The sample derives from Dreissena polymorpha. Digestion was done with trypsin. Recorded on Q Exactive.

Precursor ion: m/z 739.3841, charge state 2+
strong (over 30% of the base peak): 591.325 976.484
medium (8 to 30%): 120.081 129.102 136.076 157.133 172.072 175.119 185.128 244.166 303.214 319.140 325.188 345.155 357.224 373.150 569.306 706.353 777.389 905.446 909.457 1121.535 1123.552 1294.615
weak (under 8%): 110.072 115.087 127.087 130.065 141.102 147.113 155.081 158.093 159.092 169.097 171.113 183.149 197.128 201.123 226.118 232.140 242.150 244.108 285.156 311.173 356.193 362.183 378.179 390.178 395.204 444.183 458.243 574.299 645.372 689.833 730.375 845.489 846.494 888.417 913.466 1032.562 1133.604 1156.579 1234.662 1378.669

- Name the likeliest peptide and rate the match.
  LSRPDSGLSWGFR
Confidence: 99%
Next best: none close

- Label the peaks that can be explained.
  175.119 y(1), 909.457 y(8), 1121.535 y(10), 201.123 b(2), 357.224 b(3), 569.306 b(5), 913.466 b(9), 1156.579 b(11), 158.093 y(1)-NH3, 362.183 y(3)-NH3, 730.375 prec-H2O 2+, 120.081 immonium F, 159.092 immonium W

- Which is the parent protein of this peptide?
  PDZ and LIM domain protein Zasp (DPMN_030917, A0A9D4RIS3), residues 13 to 25.

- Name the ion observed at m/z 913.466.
  m/z 913.466 represents b(9), namely the first 9 residues (LSRPDSGLS), charge 1+.

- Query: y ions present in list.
  y1, y8 and y10.

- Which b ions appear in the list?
  b2, b3, b5, b9 and b11.